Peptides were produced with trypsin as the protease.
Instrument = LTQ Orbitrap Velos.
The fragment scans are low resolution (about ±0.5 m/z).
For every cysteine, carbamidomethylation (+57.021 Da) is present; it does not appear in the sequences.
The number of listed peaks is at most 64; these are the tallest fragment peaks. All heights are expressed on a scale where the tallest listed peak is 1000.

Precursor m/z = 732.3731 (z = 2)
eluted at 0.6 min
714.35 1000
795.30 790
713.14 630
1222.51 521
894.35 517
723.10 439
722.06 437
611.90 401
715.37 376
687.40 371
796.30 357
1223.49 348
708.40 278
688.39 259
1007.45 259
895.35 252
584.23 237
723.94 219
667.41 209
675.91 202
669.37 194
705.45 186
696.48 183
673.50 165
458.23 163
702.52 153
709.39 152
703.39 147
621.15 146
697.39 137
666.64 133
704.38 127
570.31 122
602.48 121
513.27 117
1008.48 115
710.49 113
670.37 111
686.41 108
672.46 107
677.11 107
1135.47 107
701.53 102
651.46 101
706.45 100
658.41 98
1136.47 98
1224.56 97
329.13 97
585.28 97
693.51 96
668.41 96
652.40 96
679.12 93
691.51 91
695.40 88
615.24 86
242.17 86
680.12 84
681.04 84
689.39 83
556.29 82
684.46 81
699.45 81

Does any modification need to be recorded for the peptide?
No.

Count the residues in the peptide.
13 residues long.

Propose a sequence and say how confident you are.
IQSQLVSSYSHSK
Confidence: near certain, 99%

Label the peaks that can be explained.
242.17 is b2 | 329.13 is b3 | 458.23 is y4 | 570.31 is b5 | 611.90 is y11^2 | 621.15 is y5 | 669.37 is b6 | 670.37 is b6 isotope | 675.91 is y12^2 | 708.40 is y6 | 709.39 is y6 isotope | 723.10 is precursor-H2O^2 | 795.30 is y7 | 796.30 is y7 isotope | 894.35 is y8 | 895.35 is y8 isotope | 1007.45 is y9 | 1008.48 is y9 isotope | 1135.47 is y10 | 1222.51 is y11 | 1223.49 is y11 isotope

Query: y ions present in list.
y4, y5, y6, y7, y8, y9, y10, y11 and y12.

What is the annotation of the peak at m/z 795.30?
mz=795.30; ion=y7; description=the last 7 residues (SSYSHSK), charge 1+